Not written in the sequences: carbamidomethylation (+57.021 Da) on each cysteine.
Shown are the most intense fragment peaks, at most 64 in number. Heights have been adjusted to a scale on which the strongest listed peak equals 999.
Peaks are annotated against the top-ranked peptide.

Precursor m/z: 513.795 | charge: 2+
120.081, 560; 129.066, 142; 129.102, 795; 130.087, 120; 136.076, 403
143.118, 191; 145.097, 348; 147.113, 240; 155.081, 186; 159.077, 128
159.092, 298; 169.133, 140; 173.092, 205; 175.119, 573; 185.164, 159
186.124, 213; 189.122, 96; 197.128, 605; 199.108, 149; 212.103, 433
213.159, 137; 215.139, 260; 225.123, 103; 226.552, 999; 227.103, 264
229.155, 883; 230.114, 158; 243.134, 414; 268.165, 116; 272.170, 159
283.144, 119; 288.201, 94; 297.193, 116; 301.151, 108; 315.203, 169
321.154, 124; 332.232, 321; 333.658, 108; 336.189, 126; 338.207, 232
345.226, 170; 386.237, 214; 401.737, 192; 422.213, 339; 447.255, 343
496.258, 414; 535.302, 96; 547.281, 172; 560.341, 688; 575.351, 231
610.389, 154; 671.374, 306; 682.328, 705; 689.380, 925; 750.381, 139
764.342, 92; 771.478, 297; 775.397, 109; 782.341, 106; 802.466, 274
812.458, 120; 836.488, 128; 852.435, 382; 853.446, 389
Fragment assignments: 147.11 y1 +K, 332.23 y3 +GK, 447.26 y4 +D, 560.34 y5 +I, 689.38 y6 +E, 802.47 y7 +I, 401.74 y7++, 225.12 b2 +(-17.03)-QI, 338.21 b3 +I, 129.10 y1-H2O, 130.09 y1-NH3, 315.20 y3-NH3, 671.37 y6-H2O, 336.19 y6-H2O++, 197.13 a2, 301.15 DGK internal
Possible peptides:
#1 (-17.03)-QIIEIDGKK - confident
PTMs: cyclisation to pyroglutamate on the N-terminus
Molecular formula: C46H79N11O15
Theoretical neutral mass: 1025.5757 Da
Explained intensity: 31%
Bond coverage: 6 of 8
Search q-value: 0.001
Measured neutral mass: 1025.575 Da
Order not fixed by the main ion series: Q1-I2, G7-K8

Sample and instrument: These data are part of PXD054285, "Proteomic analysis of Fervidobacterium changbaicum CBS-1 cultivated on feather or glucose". Species of origin: Fervidobacterium changbaicum. Recorded for this sample: strain: CBS-1; genome: CP026721. Digest: trypsin. Which instrument? Orbitrap Exploris 480.